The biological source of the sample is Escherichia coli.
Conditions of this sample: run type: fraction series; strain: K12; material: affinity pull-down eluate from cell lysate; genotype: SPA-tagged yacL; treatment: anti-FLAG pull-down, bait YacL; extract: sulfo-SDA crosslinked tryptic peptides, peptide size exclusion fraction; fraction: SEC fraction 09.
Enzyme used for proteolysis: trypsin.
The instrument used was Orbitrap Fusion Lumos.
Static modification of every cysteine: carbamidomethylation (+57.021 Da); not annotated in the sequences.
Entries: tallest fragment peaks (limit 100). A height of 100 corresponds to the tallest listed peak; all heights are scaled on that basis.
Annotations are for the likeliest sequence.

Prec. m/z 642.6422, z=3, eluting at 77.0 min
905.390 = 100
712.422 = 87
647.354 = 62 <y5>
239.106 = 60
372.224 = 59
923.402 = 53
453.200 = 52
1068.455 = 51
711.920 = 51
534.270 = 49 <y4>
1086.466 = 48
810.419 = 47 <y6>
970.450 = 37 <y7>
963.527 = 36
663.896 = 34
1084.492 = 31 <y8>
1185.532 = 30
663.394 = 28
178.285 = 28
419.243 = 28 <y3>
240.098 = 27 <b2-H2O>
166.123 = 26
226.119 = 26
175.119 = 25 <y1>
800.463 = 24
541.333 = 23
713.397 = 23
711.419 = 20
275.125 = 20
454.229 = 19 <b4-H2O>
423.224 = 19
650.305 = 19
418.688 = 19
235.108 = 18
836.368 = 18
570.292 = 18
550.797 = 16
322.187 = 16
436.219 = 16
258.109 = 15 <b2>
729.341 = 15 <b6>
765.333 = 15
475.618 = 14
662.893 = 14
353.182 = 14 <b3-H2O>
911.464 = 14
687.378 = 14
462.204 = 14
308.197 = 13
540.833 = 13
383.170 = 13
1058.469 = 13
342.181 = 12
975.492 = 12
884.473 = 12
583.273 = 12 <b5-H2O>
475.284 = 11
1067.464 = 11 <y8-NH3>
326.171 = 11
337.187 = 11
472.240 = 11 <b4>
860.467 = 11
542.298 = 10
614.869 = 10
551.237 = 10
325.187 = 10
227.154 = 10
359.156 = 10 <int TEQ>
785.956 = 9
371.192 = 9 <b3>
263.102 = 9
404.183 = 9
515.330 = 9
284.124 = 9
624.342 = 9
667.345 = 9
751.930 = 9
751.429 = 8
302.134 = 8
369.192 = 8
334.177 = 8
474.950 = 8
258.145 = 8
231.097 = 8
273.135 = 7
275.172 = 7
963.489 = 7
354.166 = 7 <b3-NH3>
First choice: EQLTEQLNCYLDLMR (0.99)
Modified residues: only the fixed ones
Precursor mass error: +1.3 ppm
Backbone bonds with an ion: 11 of 14
Source protein: Glycerol-3-phosphate acyltransferase (plsB, P58130)
Taxon: Escherichia coli
Residues whose order the peaks leave open: E1-Q2, E5-Q6, L13-M14